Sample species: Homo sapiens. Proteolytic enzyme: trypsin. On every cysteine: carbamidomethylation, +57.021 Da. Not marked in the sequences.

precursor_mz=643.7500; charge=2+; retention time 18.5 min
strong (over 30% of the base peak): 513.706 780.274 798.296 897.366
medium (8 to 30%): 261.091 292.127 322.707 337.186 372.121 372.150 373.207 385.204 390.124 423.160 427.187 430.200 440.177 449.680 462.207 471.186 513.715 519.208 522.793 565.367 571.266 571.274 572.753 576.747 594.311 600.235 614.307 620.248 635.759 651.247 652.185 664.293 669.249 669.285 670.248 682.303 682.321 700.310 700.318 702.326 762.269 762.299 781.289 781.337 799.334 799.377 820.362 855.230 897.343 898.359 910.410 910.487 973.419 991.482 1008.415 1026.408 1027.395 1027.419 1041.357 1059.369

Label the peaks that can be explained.
373.21 → y3
669.25 → y5
798.30 → y6
897.37 → y7
1026.41 → y8
513.71 → y8^2
261.09 → b2
571.27 → y5-H3PO4
651.25 → y5-H2O
700.32 → y6-H3PO4
780.27 → y6-H2O
799.38 → y7-H3PO4
440.18 → y7-H2O^2
372.12 → b3-H2O
471.19 → b4-H2O
600.24 → b5-H2O

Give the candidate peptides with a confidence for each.
EMEVEES(+79.97)PEK [99%]

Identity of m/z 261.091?
What appears at m/z 261.091 is b2, namely the first 2 residues (EM), charge 1+.